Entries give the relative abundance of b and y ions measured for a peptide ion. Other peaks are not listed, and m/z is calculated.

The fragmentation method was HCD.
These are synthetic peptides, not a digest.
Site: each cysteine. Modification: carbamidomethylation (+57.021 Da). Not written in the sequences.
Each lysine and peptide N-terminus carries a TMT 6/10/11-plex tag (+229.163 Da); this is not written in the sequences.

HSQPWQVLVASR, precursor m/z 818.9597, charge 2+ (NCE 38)
175.119=60 y1
262.151=9 y2
333.188=19 y3
367.229=75 b1
432.257=14 y4
454.261=48 b2
479.777=15 y8^2+
497.259=73 b6^2+
545.341=10 y5
546.793=37 b7^2+
582.320=77 b3
603.335=13 b8^2+
644.409=11 y6
772.468=10 y7
865.452=20 b5
958.547=11 y8
993.510=18 b6
1055.600=100 y9
1092.579=12 b7
1183.658=27 y10
1205.663=11 b8
1270.690=67 y11

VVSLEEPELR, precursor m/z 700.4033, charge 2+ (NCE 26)
288.203=59 y2
329.239=49 b1
428.307=29 b2
514.298=81 y4
515.339=10 b3
628.423=15 b4
643.341=31 y5
757.466=43 b5
772.384=9 y6
885.468=10 y7
886.508=100 b6
972.500=29 y8
1071.568=59 y9
1112.604=52 b8
1225.688=18 b9

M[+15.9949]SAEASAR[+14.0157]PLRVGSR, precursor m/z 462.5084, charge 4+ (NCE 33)
175.119=6 y1
209.624=2 y4^2+
319.172=7 y3
342.549=3 y9^3+
371.560=3 y10^3+
377.206=6 b1
392.743=29 y7^2+
395.239=100 y11^3+
418.241=19 y4
438.253=6 y12^3+
461.932=52 y13^3+
464.238=22 b2
477.264=6 b11^3+
490.943=28 y14^3+
535.275=11 b3
556.836=3 y10^2+
558.305=4 b14^3+
592.355=6 y11^2+
664.317=15 b4
735.354=3 b5
735.910=11 y14^2+

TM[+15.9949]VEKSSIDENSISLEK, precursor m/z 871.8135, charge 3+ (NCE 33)
331.218=16 b1
376.276=54 y1
478.253=7 b2
505.318=39 y2
532.315=8 b5^2+
575.831=9 b6^2+
577.322=3 b3
618.402=25 y3
619.347=17 b7^2+
675.889=16 b8^2+
705.434=100 y4
733.402=93 b9^2+
797.924=25 b10^2+
818.518=28 y5
854.945=29 b11^2+
898.461=43 b12^2+
905.551=25 y6
954.538=16 y13^2+
955.003=34 b13^2+
998.519=11 b14^2+
1019.059=5 y14^2+
1019.593=23 y7
1068.594=8 y15^2+
1119.582=12 b16^2+
1148.636=36 y8
1263.663=12 y9